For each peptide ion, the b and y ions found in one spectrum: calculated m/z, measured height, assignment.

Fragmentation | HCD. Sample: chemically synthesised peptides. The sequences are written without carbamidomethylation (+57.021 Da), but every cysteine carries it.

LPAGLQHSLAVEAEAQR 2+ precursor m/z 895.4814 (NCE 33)
m/z: 175.119 Int.: 255 <y1>
m/z: 211.144 Int.: 185 <b2>
m/z: 282.181 Int.: 78 <b3>
m/z: 303.178 Int.: 61 <y2>
m/z: 339.203 Int.: 517 <b4>
m/z: 374.215 Int.: 344 <y3>
m/z: 452.287 Int.: 199 <b5>
m/z: 503.257 Int.: 108 <y4>
m/z: 537.283 Int.: 8 <y10^2+>
m/z: 544.317 Int.: 9 <b11^2+>
m/z: 574.294 Int.: 372 <y5>
m/z: 580.345 Int.: 281 <b6>
m/z: 605.812 Int.: 193 <y11^2+>
m/z: 608.838 Int.: 23 <b12^2+>
m/z: 644.356 Int.: 20 <b13^2+>
m/z: 669.842 Int.: 58 <y12^2+>
m/z: 703.337 Int.: 357 <y6>
m/z: 708.878 Int.: 29 <b14^2+>
m/z: 717.404 Int.: 255 <b7>
m/z: 726.384 Int.: 42 <y13^2+>
m/z: 754.894 Int.: 359 <y14^2+>
m/z: 790.413 Int.: 215 <y15^2+>
m/z: 802.405 Int.: 306 <y7>
m/z: 804.436 Int.: 185 <b8>
m/z: 808.426 Int.: 34 <b16^2+>
m/z: 838.939 Int.: 999 <y16^2+>
m/z: 873.442 Int.: 573 <y8>
m/z: 917.520 Int.: 91 <b9>
m/z: 986.527 Int.: 415 <y9>
m/z: 988.557 Int.: 137 <b10>
m/z: 1073.559 Int.: 901 <y10>
m/z: 1087.626 Int.: 82 <b11>
m/z: 1210.617 Int.: 844 <y11>
m/z: 1216.668 Int.: 62 <b12>
m/z: 1287.706 Int.: 30 <b13>
m/z: 1338.676 Int.: 332 <y12>
m/z: 1416.748 Int.: 56 <b14>
m/z: 1451.760 Int.: 35 <y13>
m/z: 1487.785 Int.: 14 <b15>
m/z: 1508.782 Int.: 89 <y14>
m/z: 1579.819 Int.: 164 <y15>
m/z: 1615.844 Int.: 10 <b16>
m/z: 1676.871 Int.: 13 <y16>

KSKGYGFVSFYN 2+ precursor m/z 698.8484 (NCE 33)
m/z: 133.061 Int.: 771 <y1>
m/z: 216.134 Int.: 104 <b2>
m/z: 296.124 Int.: 999 <y2>
m/z: 344.229 Int.: 120 <b3>
m/z: 384.706 Int.: 32 <b7^2+>
m/z: 401.251 Int.: 44 <b4>
m/z: 434.240 Int.: 47 <b8^2+>
m/z: 443.193 Int.: 47 <y3>
m/z: 477.756 Int.: 95 <b9^2+>
m/z: 530.225 Int.: 22 <y4>
m/z: 551.290 Int.: 94 <b10^2+>
m/z: 564.314 Int.: 111 <b5>
m/z: 621.336 Int.: 56 <b6>
m/z: 629.293 Int.: 11 <y5>
m/z: 632.822 Int.: 28 <b11^2+>
m/z: 768.404 Int.: 190 <b7>
m/z: 867.472 Int.: 224 <b8>
m/z: 954.504 Int.: 213 <b9>
m/z: 1101.573 Int.: 305 <b10>
m/z: 1181.563 Int.: 8 <y10>
m/z: 1264.636 Int.: 41 <b11>

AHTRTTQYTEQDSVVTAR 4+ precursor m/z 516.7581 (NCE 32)
m/z: 175.119 Int.: 154 <y1>
m/z: 209.103 Int.: 121 <b2>
m/z: 223.640 Int.: 53 <y4^2+>
m/z: 246.156 Int.: 85 <y2>
m/z: 310.151 Int.: 15 <b3>
m/z: 347.204 Int.: 446 <y3>
m/z: 354.177 Int.: 13 <b9^3+>
m/z: 398.707 Int.: 94 <b7^2+>
m/z: 446.272 Int.: 999 <y4>
m/z: 480.238 Int.: 140 <b8^2+>
m/z: 507.231 Int.: 55 <b13^3+>
m/z: 530.762 Int.: 186 <b9^2+>
m/z: 545.341 Int.: 244 <y5>
m/z: 573.276 Int.: 31 <b15^3+>
m/z: 595.283 Int.: 208 <b10^2+>
m/z: 632.373 Int.: 137 <y6>
m/z: 659.313 Int.: 112 <b11^2+>
m/z: 668.347 Int.: 36 <b6>
m/z: 716.826 Int.: 154 <b12^2+>
m/z: 747.400 Int.: 88 <y7>
m/z: 760.342 Int.: 96 <b13^2+>
m/z: 796.406 Int.: 89 <b7>
m/z: 959.469 Int.: 104 <b8>
m/z: 1060.517 Int.: 51 <b9>
m/z: 1189.560 Int.: 43 <b10>
m/z: 1317.618 Int.: 16 <b11>

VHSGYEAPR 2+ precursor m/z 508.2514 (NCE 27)
m/z: 237.135 Int.: 608 <b2>
m/z: 272.172 Int.: 23 <y2>
m/z: 324.167 Int.: 86 <b3>
m/z: 343.209 Int.: 56 <y3>
m/z: 381.188 Int.: 8 <b4>
m/z: 458.717 Int.: 609 <y8^2+>
m/z: 472.251 Int.: 36 <y4>
m/z: 544.251 Int.: 10 <b5>
m/z: 635.315 Int.: 32 <y5>
m/z: 673.294 Int.: 26 <b6>
m/z: 692.336 Int.: 179 <y6>
m/z: 744.331 Int.: 15 <b7>
m/z: 779.368 Int.: 999 <y7>
m/z: 916.427 Int.: 14 <y8>

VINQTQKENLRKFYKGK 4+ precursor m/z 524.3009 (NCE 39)
m/z: 147.113 Int.: 970 <y1>
m/z: 204.134 Int.: 999 <y2>
m/z: 213.160 Int.: 889 <b2>
m/z: 248.150 Int.: 42 <y4^2+>
m/z: 332.229 Int.: 259 <y3>
m/z: 495.293 Int.: 134 <y4>
m/z: 547.314 Int.: 118 <y13^3+>
m/z: 556.309 Int.: 65 <b5>
m/z: 577.346 Int.: 107 <y9^2+>
m/z: 588.325 Int.: 51 <b14^3+>
m/z: 590.000 Int.: 61 <y14^3+>
m/z: 628.015 Int.: 337 <y15^3+>
m/z: 641.867 Int.: 409 <y10^2+>
m/z: 665.709 Int.: 73 <y16^3+>
m/z: 705.914 Int.: 423 <y11^2+>
m/z: 769.944 Int.: 294 <y12^2+>
m/z: 770.456 Int.: 328 <y6>
m/z: 812.462 Int.: 205 <b7>
m/z: 820.468 Int.: 808 <y13^2+>
m/z: 884.497 Int.: 128 <y14^2+>
m/z: 941.505 Int.: 101 <b8>
m/z: 941.518 Int.: 101 <y15^2+>
m/z: 1153.684 Int.: 66 <y9>
m/z: 1282.727 Int.: 89 <y10>
m/z: 1410.822 Int.: 74 <y11>

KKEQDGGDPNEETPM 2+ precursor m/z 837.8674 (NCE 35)
m/z: 150.058 Int.: 16 <y1>
m/z: 247.111 Int.: 999 <y2>
m/z: 257.197 Int.: 23 <b2>
m/z: 348.159 Int.: 107 <y3>
m/z: 386.240 Int.: 12 <b3>
m/z: 514.298 Int.: 20 <b4>
m/z: 535.249 Int.: 19 <b10^2+>
m/z: 599.770 Int.: 41 <b11^2+>
m/z: 629.325 Int.: 66 <b5>
m/z: 664.292 Int.: 39 <b12^2+>
m/z: 686.347 Int.: 9 <b6>
m/z: 714.815 Int.: 53 <b13^2+>
m/z: 743.368 Int.: 14 <b7>
m/z: 817.340 Int.: 12 <y7>
m/z: 858.395 Int.: 245 <b8>
m/z: 955.448 Int.: 10 <b9>
m/z: 1069.491 Int.: 16 <b10>
m/z: 1198.533 Int.: 14 <b11>
m/z: 1327.576 Int.: 29 <b12>
m/z: 1428.624 Int.: 44 <b13>

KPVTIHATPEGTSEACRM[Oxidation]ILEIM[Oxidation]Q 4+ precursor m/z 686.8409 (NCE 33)
m/z: 147.076 Int.: 999 <y1>
m/z: 226.155 Int.: 23 <b2>
m/z: 294.112 Int.: 452 <y2>
m/z: 325.223 Int.: 26 <b3>
m/z: 338.711 Int.: 123 <b6^2+>
m/z: 374.229 Int.: 107 <b7^2+>
m/z: 407.196 Int.: 62 <y3>
m/z: 424.753 Int.: 160 <b8^2+>
m/z: 426.271 Int.: 13 <b4>
m/z: 473.279 Int.: 10 <b9^2+>
m/z: 507.263 Int.: 16 <b15^3+>
m/z: 536.238 Int.: 8 <y4>
m/z: 537.801 Int.: 39 <b10^2+>
m/z: 539.355 Int.: 69 <b5>
m/z: 566.311 Int.: 31 <b11^2+>
m/z: 612.640 Int.: 28 <b17^3+>
m/z: 613.291 Int.: 10 <y9^2+>
m/z: 616.835 Int.: 44 <b12^2+>
m/z: 649.323 Int.: 28 <y5>
m/z: 660.351 Int.: 46 <b13^2+>
m/z: 661.652 Int.: 234 <b18^3+>
m/z: 676.414 Int.: 36 <b6>
m/z: 699.347 Int.: 145 <b19^3+>
m/z: 724.873 Int.: 41 <b14^2+>
m/z: 737.042 Int.: 41 <b20^3+>
m/z: 760.391 Int.: 58 <b15^2+>
m/z: 780.056 Int.: 52 <b21^3+>
m/z: 848.499 Int.: 119 <b8>
m/z: 866.762 Int.: 14 <b23^3+>
m/z: 991.975 Int.: 41 <b18^2+>
m/z: 1048.517 Int.: 76 <b19^2+>
m/z: 1074.594 Int.: 12 <b10>
m/z: 1105.059 Int.: 38 <b20^2+>
m/z: 1169.580 Int.: 132 <b21^2+>

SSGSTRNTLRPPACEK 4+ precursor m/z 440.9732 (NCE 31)
m/z: 147.113 Int.: 211 <y1>
m/z: 175.071 Int.: 92 <b2>
m/z: 276.155 Int.: 23 <y2>
m/z: 351.168 Int.: 29 <y6^2+>
m/z: 396.186 Int.: 14 <b8^2+>
m/z: 429.219 Int.: 31 <y7^2+>
m/z: 447.907 Int.: 13 <y11^3+>
m/z: 481.589 Int.: 30 <y12^3+>
m/z: 510.600 Int.: 123 <y13^3+>
m/z: 529.607 Int.: 999 <y14^3+>
m/z: 536.284 Int.: 42 <y9^2+>
m/z: 538.927 Int.: 22 <b15^3+>
m/z: 558.618 Int.: 701 <y15^3+>
m/z: 593.306 Int.: 32 <y10^2+>
m/z: 604.276 Int.: 52 <y5>
m/z: 663.350 Int.: 36 <b13^2+>
m/z: 701.329 Int.: 119 <y6>
m/z: 743.365 Int.: 16 <b14^2+>

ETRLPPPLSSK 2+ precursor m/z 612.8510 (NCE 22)
m/z: 147.113 Int.: 95 <y1>
m/z: 234.145 Int.: 108 <y2>
m/z: 321.177 Int.: 141 <y3>
m/z: 347.698 Int.: 45 <b6^2+>
m/z: 387.199 Int.: 58 <b3>
m/z: 396.224 Int.: 46 <b7^2+>
m/z: 452.766 Int.: 23 <b8^2+>
m/z: 496.282 Int.: 51 <b9^2+>
m/z: 500.283 Int.: 105 <b4>
m/z: 539.798 Int.: 27 <b10^2+>
m/z: 548.330 Int.: 999 <y10^2+>
m/z: 597.336 Int.: 53 <b5>
m/z: 628.366 Int.: 61 <y6>
m/z: 694.388 Int.: 26 <b6>
m/z: 725.419 Int.: 107 <y7>
m/z: 838.503 Int.: 44 <y8>
m/z: 904.525 Int.: 116 <b8>
m/z: 991.557 Int.: 101 <b9>
m/z: 1078.589 Int.: 54 <b10>

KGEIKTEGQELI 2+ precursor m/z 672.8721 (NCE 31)
m/z: 132.102 Int.: 121 <y1>
m/z: 186.124 Int.: 76 <b2>
m/z: 245.186 Int.: 320 <y2>
m/z: 315.166 Int.: 119 <b3>
m/z: 428.250 Int.: 330 <b4>
m/z: 486.261 Int.: 77 <b9^2+>
m/z: 550.783 Int.: 912 <b10^2+>
m/z: 556.345 Int.: 122 <b5>
m/z: 607.325 Int.: 999 <b11^2+>
m/z: 843.457 Int.: 85 <b8>
m/z: 917.494 Int.: 102 <y8>
m/z: 971.516 Int.: 257 <b9>
m/z: 1100.558 Int.: 390 <b10>
m/z: 1213.642 Int.: 95 <b11>
m/z: 1216.642 Int.: 112 <y11>

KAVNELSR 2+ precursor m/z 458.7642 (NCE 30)
m/z: 175.119 Int.: 281 <y1>
m/z: 200.139 Int.: 91 <b2>
m/z: 262.151 Int.: 54 <y2>
m/z: 299.208 Int.: 81 <b3>
m/z: 375.235 Int.: 134 <y3>
m/z: 504.278 Int.: 144 <y4>
m/z: 618.321 Int.: 487 <y5>
m/z: 717.389 Int.: 871 <y6>
m/z: 788.426 Int.: 999 <y7>

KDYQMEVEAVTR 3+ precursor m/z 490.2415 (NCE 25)
m/z: 175.119 Int.: 405 <y1>
m/z: 244.129 Int.: 141 <b2>
m/z: 276.167 Int.: 186 <y2>
m/z: 337.695 Int.: 233 <y6^2+>
m/z: 375.235 Int.: 223 <y3>
m/z: 398.171 Int.: 247 <b6^2+>
m/z: 446.272 Int.: 850 <y4>
m/z: 535.251 Int.: 431 <b4>
m/z: 575.315 Int.: 999 <y5>
m/z: 666.292 Int.: 293 <b5>
m/z: 674.383 Int.: 544 <y6>
m/z: 795.334 Int.: 644 <b6>
m/z: 803.426 Int.: 147 <y7>
m/z: 894.403 Int.: 205 <b7>

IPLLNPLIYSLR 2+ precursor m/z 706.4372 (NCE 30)
m/z: 175.119 Int.: 302 <y1>
m/z: 211.144 Int.: 422 <b2>
m/z: 324.228 Int.: 453 <b3>
m/z: 437.312 Int.: 150 <b4>
m/z: 551.355 Int.: 259 <b5>
m/z: 649.895 Int.: 999 <y11^2+>
m/z: 861.519 Int.: 919 <y7>
m/z: 975.562 Int.: 604 <y8>
m/z: 1088.646 Int.: 389 <y9>
m/z: 1201.730 Int.: 237 <y10>

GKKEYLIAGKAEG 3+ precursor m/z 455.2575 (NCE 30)
m/z: 186.124 Int.: 239 <b2>
m/z: 266.640 Int.: 47 <y6^2+>
m/z: 276.119 Int.: 32 <y3>
m/z: 303.666 Int.: 26 <b5^2+>
m/z: 314.219 Int.: 28 <b3>
m/z: 323.182 Int.: 67 <y7^2+>
m/z: 360.208 Int.: 194 <b6^2+>
m/z: 404.214 Int.: 90 <y4>
m/z: 416.750 Int.: 66 <b7^2+>
m/z: 443.261 Int.: 57 <b4>
m/z: 461.235 Int.: 401 <y5>
m/z: 532.273 Int.: 999 <y6>
m/z: 589.824 Int.: 25 <y11^2+>
m/z: 606.325 Int.: 133 <b5>
m/z: 645.357 Int.: 266 <y7>
m/z: 719.409 Int.: 520 <b6>
m/z: 832.493 Int.: 35 <b7>